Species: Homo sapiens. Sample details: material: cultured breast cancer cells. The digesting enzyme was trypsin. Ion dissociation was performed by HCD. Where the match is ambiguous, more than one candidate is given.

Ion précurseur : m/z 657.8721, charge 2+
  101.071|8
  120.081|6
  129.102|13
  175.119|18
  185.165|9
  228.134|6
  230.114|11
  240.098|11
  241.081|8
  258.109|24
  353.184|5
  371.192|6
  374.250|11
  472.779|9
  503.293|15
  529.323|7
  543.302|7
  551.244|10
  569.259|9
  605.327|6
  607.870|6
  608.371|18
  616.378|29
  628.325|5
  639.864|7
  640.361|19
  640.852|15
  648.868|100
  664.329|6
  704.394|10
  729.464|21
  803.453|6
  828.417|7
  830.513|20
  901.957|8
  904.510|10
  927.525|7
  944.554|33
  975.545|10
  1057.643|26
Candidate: QEINTLLEAKR
Chance of being right: 99%
Mods: none; Formula: C56H99N17O19; Precursor error: -0.5 ppm; Protein match: Rho-associated protein kinase 1 (ROCK1, Q13464); Organism: Homo sapiens; Neutral mass: 1313.730 Da
Marked peaks:
y1	175.119
y3	374.250
y4	503.293
y5	616.378
y6	729.464
y7	830.513
y8	944.554
y8^2	472.779
y9	1057.643
y9^2	529.323
b2	258.109
b3	371.192
y8-NH3	927.525
b2-H2O	240.098
b2-NH3	241.081
b3-H2O	353.184
b5-NH3	569.259
a1	101.071
a2	230.114
prec-H2O^2	648.868
internal IN	228.134